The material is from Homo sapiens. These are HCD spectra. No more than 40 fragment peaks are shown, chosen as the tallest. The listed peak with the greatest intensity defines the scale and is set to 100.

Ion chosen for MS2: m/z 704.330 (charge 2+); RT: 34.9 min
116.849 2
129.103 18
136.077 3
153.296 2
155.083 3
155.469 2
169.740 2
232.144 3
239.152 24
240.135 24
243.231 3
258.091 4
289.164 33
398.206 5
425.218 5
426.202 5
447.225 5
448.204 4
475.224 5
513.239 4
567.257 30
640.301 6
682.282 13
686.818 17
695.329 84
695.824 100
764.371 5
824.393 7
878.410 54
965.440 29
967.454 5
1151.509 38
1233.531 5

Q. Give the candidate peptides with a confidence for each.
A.
1. QKGESPVDYDGGR - confident, 99%

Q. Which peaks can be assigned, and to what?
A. 136.077 Imm-Y; 232.144 y2; 239.152 b2-18; 240.135 b2-17; 289.164 y3; 425.218 b4-18; 426.202 b4-17; 475.224 int PVDY; 513.239 b5-17; 567.257 y5; 640.301 y12^2; 682.282 y6; 695.329 parent-18^2; 695.824 parent-17^2; 824.393 b8-17; 878.410 y8; 965.440 y9; 1151.509 y11; 1233.531 b12

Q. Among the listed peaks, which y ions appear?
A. y2, y3, y5, y6, y8, y9, y11 and y12.

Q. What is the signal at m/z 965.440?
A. The ion y9 accounts for m/z 965.440: the last 9 residues (SPVDYDGGR), charge 1+.

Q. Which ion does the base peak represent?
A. The peak at m/z 695.824 is the ion parent-17^2, which here means the whole peptide after loss of ammonia.